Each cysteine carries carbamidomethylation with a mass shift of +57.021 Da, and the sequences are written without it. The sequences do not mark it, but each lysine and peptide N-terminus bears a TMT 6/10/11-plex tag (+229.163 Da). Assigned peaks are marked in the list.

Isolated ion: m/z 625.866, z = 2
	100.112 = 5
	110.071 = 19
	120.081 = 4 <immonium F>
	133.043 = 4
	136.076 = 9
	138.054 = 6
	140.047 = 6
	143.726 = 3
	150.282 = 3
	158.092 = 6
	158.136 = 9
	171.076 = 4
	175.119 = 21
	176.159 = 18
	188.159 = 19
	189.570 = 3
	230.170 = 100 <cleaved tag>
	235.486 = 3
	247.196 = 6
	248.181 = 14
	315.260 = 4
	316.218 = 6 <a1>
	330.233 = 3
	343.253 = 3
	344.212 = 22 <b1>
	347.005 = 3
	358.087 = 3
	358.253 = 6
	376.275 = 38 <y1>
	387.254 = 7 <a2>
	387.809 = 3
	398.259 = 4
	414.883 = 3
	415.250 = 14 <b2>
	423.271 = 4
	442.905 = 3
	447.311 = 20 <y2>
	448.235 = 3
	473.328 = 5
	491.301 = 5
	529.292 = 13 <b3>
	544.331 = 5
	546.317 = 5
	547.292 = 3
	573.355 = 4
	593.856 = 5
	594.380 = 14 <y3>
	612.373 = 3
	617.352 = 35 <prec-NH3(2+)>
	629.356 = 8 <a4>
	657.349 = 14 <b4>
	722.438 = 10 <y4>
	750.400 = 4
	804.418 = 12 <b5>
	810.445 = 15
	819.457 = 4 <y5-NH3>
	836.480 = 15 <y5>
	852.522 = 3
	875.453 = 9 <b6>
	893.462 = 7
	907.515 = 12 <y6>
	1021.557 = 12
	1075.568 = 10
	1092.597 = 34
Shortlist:
  NANQFAK | very high, 99%
Chemical formula: C50[13C]8H93N13[15N]2O15
Theoretical neutral mass: 1249.7185 Da
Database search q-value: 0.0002
Organism: Nematostella vectensis
Measured neutral mass: 1249.717 Da
Stretches of unproven order: none

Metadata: The sample derives from Nematostella vectensis. Experimental condition: material: decellularized mesoglea (extracellular matrix). Digestion protease: trypsin. Spectrometer: Q Exactive.